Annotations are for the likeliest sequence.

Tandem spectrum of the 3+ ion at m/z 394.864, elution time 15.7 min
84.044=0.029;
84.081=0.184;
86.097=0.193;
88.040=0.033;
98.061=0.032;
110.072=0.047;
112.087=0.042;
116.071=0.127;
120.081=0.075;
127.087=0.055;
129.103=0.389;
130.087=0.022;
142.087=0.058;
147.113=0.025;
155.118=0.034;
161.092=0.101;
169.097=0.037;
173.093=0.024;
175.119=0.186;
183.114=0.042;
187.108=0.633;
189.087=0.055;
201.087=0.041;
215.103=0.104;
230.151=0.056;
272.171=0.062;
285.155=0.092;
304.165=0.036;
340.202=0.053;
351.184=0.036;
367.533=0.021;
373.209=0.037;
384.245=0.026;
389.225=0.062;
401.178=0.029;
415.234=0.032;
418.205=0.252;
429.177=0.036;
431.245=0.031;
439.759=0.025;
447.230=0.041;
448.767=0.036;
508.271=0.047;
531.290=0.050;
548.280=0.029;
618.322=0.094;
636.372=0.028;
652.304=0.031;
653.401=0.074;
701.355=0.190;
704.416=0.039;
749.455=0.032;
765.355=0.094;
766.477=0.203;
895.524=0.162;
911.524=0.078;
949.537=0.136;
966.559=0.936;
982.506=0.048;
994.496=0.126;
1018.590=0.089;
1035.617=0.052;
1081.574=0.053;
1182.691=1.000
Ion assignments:
175.119,y(1) +R
304.165,y(2) +E
418.205,y(3) +N
531.290,y(4) +L
618.322,y(5) +S
765.355,y(6) +M[+15.9949]
447.230,y(7)(2+) +K
994.496,y(8) +T
548.280,y(9)(2+) +T
189.087,b(2) +ST
652.304,b(6)
401.178,y(3)-NH3
701.355,y(6)-CH4SO
415.234,y(7)-CH4SO(2+)
161.092,a(2)
84.044,imm(E-H2O)
84.081,imm(K-NH3)
86.097,imm(L/I)
112.087,imm(R-NH3)
Plausible peptides: {"STTKM[+15.9949]SLNER": "almost certain, 99%"}
Monoisotopic mass: 1181.5710 Da
Explained intensity: 25%
Cleavages seen: 9 of 9
Protein's organism: Homo sapiens
Precursor neutral mass: 1181.570 Da
Stretches of unproven order: none

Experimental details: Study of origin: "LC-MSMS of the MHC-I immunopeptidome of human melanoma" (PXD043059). Taxonomy: Homo sapiens. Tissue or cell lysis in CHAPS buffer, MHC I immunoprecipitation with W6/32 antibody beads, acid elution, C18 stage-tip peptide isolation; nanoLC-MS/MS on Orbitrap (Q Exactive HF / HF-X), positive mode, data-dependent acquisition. Sample details: extract: MHC class I immunoprecipitated peptides. Digestion protocol: none (no protease).